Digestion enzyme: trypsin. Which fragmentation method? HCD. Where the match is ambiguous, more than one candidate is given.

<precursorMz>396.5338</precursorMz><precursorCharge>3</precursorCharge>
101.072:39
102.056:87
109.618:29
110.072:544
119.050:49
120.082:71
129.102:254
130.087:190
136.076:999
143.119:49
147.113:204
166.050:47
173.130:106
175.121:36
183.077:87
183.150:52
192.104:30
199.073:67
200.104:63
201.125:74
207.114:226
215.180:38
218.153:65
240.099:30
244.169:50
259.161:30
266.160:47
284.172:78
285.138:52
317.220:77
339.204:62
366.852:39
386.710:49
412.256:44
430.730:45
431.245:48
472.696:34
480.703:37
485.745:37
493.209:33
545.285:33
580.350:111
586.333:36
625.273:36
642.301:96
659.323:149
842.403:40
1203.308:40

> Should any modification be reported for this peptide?
No modifications to list.

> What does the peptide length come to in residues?
10 residues.

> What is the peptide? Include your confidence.
AQESLNNFHK (99%)

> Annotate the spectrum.
101.072 imm(Q) | 102.056 imm(E) | 110.072 imm(H) | 120.082 imm(F) | 129.102 y1-H2O | 130.087 y1-NH3 | 147.113 y1 | 183.077 b2-NH3 | 200.104 b2 | 266.160 y2-H2O | 284.172 y2 | 386.710 y6++ | 431.245 y3 | 485.745 y8-H2O++ | 545.285 y4 | 642.301 y5-NH3 | 659.323 y5

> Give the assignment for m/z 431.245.
Peak m/z 431.245 -> y3: the last 3 residues (FHK), charge 1+.

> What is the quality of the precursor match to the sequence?
The calculated m/z is 396.5316, so the error is +5.5 ppm.

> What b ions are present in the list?
b2.